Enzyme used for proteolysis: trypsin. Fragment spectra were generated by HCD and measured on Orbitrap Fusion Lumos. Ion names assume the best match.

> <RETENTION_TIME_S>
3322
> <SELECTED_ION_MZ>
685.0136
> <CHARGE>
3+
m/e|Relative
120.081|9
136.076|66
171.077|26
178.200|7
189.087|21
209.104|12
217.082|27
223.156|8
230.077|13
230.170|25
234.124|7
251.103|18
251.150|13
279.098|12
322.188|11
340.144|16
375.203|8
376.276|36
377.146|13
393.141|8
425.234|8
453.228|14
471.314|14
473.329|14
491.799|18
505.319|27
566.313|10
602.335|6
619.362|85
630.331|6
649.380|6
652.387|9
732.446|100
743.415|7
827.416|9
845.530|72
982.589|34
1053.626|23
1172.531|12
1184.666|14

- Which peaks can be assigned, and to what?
  376.276 = y1, 505.319 = y2, 619.362 = y3, 732.446 = y4, 845.530 = y5, 982.589 = y6, 491.799 = y6^2+, 1053.626 = y7, 1184.666 = y8, 649.380 = y9^2+, 217.082 = b2, 602.335 = y3-NH3, 189.087 = a2, 209.104 = int. AH, 223.156 = int. HL-CO, 230.077 = int. DN, 251.103 = int. DY-CO, 251.150 = int. HL, 279.098 = int. DY, 322.188 = int. AHL, 340.144 = int. MAH, 375.203 = int. NFL, 377.146 = int. DNF, 393.141 = int. YDN, 453.228 = int. LMAH, 120.081 = immonium F, 136.076 = immonium Y, 230.170 = cleaved tag

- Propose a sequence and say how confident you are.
  TDYDNFLMAHLINEK(+229.16), probability 99%

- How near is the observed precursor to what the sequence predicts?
  Error in ppm: 0.0 (calculated m/z 685.0136).

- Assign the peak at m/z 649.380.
  The ion at m/z 649.380 is y9^2+, corresponding to the last 9 residues (LMAHLINEK), charge 2+.

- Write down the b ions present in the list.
  b2.

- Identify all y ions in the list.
  y1, y2, y3, y4, y5, y6, y7, y8 and y9.